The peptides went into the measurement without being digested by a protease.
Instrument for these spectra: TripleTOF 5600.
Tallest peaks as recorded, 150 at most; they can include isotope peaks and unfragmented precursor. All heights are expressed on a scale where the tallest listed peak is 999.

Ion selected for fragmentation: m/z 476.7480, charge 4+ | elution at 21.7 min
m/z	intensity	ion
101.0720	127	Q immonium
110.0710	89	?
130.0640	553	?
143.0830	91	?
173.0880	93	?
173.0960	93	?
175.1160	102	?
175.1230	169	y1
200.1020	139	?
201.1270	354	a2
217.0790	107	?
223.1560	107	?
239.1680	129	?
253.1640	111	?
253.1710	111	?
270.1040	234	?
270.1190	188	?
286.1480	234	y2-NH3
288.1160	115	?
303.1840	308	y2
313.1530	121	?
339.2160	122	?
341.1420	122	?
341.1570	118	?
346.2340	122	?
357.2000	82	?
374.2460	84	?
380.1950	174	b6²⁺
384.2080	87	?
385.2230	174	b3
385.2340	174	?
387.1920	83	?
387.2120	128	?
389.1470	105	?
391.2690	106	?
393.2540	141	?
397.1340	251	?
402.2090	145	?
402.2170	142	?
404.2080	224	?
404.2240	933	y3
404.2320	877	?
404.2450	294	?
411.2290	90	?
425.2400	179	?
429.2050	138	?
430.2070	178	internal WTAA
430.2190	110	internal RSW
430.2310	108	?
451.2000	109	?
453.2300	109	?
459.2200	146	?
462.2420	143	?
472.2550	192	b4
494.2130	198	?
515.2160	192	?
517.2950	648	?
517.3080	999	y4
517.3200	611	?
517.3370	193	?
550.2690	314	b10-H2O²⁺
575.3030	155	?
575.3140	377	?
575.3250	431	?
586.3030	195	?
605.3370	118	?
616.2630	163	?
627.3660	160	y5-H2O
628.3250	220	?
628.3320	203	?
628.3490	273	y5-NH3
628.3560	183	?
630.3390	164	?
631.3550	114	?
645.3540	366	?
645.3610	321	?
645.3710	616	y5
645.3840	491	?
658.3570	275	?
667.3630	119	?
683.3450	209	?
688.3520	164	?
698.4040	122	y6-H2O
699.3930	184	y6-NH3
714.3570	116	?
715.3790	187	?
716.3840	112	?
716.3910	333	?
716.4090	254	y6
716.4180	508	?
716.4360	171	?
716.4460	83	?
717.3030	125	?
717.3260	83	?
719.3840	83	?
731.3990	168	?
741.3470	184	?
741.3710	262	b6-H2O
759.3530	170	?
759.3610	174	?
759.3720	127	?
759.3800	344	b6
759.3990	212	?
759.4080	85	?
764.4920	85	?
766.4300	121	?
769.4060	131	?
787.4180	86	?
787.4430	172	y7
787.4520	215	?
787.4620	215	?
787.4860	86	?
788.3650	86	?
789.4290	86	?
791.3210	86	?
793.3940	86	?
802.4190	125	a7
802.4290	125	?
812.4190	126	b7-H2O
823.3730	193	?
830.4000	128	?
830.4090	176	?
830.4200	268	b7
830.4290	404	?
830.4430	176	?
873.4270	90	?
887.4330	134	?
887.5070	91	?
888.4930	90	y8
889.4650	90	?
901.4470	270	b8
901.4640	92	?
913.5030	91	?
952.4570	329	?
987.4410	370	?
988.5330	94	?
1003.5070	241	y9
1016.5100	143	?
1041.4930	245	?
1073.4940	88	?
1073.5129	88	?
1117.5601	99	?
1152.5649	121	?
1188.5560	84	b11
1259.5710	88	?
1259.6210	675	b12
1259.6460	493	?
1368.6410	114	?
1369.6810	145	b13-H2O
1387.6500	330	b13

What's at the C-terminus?
Arginine [R].

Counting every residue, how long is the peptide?
Its length is 17 residues.

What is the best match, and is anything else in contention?
DLRSWTAADTAAQITQR
Confidence: 0.99
Also possible: -

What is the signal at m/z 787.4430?
The ion at m/z 787.4430 is y7, corresponding to the last 7 residues (AAQITQR), charge 1+.

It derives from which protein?
HLA class I histocompatibility antigen, B alpha chain (HLA-B, P01889), residues 153 to 169 (shared; other genes: 1).

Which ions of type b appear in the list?
b3, b4, b6, b7, b8, b11, b12 and b13.

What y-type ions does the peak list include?
y1, y2, y3, y4, y5, y6, y7, y8 and y9.